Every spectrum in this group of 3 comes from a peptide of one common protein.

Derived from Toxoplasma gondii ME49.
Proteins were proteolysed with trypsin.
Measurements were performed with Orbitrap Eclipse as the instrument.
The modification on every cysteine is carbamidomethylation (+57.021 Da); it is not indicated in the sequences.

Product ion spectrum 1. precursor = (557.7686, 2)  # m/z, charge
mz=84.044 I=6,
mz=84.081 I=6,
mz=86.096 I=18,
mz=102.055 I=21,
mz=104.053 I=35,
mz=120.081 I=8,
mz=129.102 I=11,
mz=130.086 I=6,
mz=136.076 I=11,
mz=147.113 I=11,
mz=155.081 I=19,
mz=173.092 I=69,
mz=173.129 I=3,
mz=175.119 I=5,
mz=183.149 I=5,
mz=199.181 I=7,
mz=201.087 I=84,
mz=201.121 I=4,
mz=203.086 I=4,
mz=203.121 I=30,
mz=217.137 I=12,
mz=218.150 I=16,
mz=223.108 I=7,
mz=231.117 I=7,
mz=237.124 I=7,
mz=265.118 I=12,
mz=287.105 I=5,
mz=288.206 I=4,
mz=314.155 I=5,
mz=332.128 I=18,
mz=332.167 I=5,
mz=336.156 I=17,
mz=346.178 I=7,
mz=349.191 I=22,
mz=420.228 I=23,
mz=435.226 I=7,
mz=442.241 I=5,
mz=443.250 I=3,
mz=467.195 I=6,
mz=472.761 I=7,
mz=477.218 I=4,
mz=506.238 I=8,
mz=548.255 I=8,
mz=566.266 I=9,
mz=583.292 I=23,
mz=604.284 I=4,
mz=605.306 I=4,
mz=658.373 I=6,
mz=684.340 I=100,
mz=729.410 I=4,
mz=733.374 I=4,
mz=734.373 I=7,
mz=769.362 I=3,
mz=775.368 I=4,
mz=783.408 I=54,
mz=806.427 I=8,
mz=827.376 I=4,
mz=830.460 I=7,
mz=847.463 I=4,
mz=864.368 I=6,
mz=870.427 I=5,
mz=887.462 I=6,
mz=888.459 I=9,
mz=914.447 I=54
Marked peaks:
- 147.113: y(1) +K
- 218.150: y(2) +A
- 349.191: y(3) +M
- 420.228: y(4) +A
- 583.292: y(5) +Y
- 684.340: y(6) +T
- 783.408: y(7) +V
- 914.447: y(8) +M
- 201.087: b(2) +AE
- 332.128: b(3) +M
- 129.102: y(1)-18
- 130.086: y(1)-17
- 201.121: y(2)-17
- 332.167: y(3)-17
- 566.266: y(5)-17
- 173.092: a(2)
- 203.086: int AM
- 203.121: int MV-28
- 231.117: int MV
- 237.124: int TY-28
- 265.118: int TY
- 336.156: int TYA
- 435.226: int VTYA
- 467.195: int TYAM
- 84.044: Imm-E-18
- 84.081: Imm-K-17
- 102.055: Imm-E
- 104.053: Imm-M
- 136.076: Imm-Y
Proposed peptides:
- AEMVTYAMAK (firm)

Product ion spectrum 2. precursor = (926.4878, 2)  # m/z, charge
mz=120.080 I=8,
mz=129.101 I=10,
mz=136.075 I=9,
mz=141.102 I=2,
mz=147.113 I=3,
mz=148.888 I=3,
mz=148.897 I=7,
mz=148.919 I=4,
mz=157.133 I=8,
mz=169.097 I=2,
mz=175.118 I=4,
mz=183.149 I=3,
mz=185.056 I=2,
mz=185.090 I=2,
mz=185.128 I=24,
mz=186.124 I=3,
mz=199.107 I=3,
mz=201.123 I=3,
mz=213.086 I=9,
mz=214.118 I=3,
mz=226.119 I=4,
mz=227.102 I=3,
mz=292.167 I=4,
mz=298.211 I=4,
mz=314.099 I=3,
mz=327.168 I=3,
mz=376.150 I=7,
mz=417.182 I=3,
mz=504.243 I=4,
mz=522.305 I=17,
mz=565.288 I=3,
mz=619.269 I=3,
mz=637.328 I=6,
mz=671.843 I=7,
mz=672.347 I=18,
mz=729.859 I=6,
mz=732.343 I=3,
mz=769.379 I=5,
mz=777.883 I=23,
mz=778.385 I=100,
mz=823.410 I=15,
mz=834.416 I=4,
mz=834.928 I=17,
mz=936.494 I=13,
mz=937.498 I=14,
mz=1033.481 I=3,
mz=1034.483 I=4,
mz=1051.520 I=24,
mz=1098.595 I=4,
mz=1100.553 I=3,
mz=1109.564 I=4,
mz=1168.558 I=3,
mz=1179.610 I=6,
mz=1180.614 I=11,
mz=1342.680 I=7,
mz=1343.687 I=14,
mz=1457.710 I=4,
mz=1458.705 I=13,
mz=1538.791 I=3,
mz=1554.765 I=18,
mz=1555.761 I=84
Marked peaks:
- 175.118: y(1) +R
- 522.305: y(4) +FSL
- 637.328: y(5) +D
- 823.410: y(6) +W
- 936.494: y(7) +L
- 1051.520: y(8) +D
- 1179.610: y(9) +K
- 1342.680: y(10) +Y
- 671.843: y(10)(2+)
- 1457.710: y(11) +D
- 1554.765: y(12) +P
- 777.883: y(12)(2+)
- 834.416: y(13)(2+) +I
- 185.128: b(2) +IA
- 298.211: b(3) +I
- 1034.483: y(8)-17
- 769.379: y(12)-17(2+)
- 157.133: a(2)
- 376.150: int PDY
- 504.243: int PDYK
- 619.269: int PDYKD
- 120.080: Imm-F
- 136.075: Imm-Y
- 937.498: y(7) M+1
Proposed peptides:
- IAIPDYKDLWDFSLR (firm)

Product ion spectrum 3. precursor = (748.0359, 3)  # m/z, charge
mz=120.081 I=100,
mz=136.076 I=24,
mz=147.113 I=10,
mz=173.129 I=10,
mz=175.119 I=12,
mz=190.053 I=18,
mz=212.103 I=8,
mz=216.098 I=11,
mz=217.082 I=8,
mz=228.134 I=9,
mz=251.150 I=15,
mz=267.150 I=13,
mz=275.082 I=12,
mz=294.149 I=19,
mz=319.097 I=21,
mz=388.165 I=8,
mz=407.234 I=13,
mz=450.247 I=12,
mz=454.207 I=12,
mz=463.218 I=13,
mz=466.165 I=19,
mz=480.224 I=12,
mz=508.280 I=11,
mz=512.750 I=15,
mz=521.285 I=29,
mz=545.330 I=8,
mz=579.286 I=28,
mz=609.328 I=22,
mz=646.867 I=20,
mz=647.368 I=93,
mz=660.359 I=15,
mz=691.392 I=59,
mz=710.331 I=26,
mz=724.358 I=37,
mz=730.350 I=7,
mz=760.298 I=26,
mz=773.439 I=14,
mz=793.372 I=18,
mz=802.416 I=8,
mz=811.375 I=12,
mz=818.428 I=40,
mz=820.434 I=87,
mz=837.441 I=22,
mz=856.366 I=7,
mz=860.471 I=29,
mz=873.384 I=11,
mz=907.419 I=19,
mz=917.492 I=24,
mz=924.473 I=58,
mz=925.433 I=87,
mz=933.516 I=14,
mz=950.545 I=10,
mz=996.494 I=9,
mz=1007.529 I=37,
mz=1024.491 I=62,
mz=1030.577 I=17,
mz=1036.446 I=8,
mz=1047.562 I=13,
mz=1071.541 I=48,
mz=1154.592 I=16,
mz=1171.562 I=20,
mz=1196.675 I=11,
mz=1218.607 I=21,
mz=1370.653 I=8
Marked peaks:
- 147.113: y(1) +K
- 294.149: y(2) +M[Oxidation]
- 407.234: y(3) +L
- 508.280: y(4) +T
- 609.328: y(5) +T
- 724.358: y(6) +D
- 837.441: y(7) +L
- 924.473: y(8) +S
- 1071.541: y(9) +F
- 1218.607: y(10) +F
- 251.150: b(2) +LH
- 480.224: b(4) +ND
- 579.286: b(5) +V
- 710.331: b(6) +M
- 811.375: b(7) +T
- 925.433: b(8) +N
- 463.218: b(8)(2+)
- 1024.491: b(9) +V
- 512.750: b(9)(2+)
- 1171.562: b(10) +F
- 545.330: y(5)-64
- 660.359: y(6)-64
- 773.439: y(7)-64
- 860.471: y(8)-64
- 793.372: b(7)-18
- 907.419: b(8)-18
- 454.207: b(8)-18(2+)
- 996.494: a(9)
- 216.098: int TN
- 217.082: int DT
- 120.081: Imm-F
Proposed peptides:
- LHNDVMTNVFFSLDTTLM[Oxidation]K (firm)
Likely co-fragmented peptide: DEQCNIIYCNIEGIAFAGR/3 at m/z 748.35, with y(1) 175.119, y(4) 450.247, y(5) 521.285, y(7) 691.392, b(6) 760.298, y(8) 820.434, b(7) 873.384, y(9) 933.516, b(8) 1036.446, y(10) 1047.562, y(12) 1370.653

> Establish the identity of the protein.
Rhoptry neck protein RON5 (RON5, S8ERS3).